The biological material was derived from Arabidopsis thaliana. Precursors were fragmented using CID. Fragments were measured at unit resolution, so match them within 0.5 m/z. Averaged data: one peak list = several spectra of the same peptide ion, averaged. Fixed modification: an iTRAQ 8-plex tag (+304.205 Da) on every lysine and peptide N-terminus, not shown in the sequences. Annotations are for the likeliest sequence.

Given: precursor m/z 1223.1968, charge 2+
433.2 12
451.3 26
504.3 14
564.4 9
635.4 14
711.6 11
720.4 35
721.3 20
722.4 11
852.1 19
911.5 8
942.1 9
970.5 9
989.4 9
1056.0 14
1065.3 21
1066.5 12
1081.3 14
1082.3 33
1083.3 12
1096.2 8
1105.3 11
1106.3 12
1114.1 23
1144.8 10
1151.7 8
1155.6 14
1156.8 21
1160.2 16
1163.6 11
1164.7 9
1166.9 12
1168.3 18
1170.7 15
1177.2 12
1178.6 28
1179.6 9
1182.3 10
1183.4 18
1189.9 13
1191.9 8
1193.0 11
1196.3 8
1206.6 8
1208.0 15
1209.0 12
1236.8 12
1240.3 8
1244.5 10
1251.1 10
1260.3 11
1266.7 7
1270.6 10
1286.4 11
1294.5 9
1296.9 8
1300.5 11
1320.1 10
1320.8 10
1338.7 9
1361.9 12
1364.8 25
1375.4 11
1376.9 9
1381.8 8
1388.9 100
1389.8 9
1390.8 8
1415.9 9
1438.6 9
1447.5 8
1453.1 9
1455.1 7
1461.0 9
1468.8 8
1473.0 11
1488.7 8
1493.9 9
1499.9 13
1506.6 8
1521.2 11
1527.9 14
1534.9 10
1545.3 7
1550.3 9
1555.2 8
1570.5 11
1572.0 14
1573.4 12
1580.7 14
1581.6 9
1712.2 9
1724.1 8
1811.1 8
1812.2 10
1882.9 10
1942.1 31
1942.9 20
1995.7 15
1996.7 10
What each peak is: b1 = 433.2, y1 = 451.3, b2 = 504.3, y2 = 564.4, y3 = 635.4, y5 = 911.5, b9 = 1178.6, b9 iso1 = 1179.6, b10 = 1364.8, b12 = 1534.9, b14 = 1811.1, b14 iso1 = 1812.2, y15 = 1942.1, y15 iso1 = 1942.9
Candidates:
1) QAPGGHNVIWGLFEALK: 99%
Molecular formula: C100[13C]14H177N29[15N]2O28
Calculated mass: 2444.3790 Da
Share of listed intensity explained: 17%
Source protein: Pyrophosphate--fructose 6-phosphate 1-phosphotransferase subunit alpha 1 (PFP-ALPHA1, Q9SYP2)
Residues: 97-113
Order not fixed by the main ion series: P3-I9, G11-L12, F13-E14